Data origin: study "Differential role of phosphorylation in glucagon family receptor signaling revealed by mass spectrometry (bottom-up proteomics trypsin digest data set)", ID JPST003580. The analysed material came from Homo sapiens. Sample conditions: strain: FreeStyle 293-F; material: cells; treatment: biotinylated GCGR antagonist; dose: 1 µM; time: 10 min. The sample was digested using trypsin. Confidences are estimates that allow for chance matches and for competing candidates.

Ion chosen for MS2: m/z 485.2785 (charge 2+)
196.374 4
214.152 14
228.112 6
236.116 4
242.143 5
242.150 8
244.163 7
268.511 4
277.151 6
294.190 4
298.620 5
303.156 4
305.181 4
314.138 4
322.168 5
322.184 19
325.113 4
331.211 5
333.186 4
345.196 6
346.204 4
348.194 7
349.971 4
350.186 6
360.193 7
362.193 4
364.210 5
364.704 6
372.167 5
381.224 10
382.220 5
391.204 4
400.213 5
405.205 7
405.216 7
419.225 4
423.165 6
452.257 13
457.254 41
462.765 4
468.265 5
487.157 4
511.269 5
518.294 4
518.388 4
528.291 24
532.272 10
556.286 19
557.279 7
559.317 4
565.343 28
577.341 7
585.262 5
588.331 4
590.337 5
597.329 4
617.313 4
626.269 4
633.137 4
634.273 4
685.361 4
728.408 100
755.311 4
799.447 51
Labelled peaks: [(244.163, "y2"), (381.224, "y3"), (452.257, "y4"), (565.343, "y5"), (728.408, "y6"), (364.704, "y6^2"), (799.447, "y7"), (242.150, "b2"), (405.216, "b3"), (518.294, "b4"), (214.152, "a2"), (322.184, "int. IAH"), (419.225, "int. AYIA")]
ID: [Carbamidomethyl]-LAYIAHPK - fair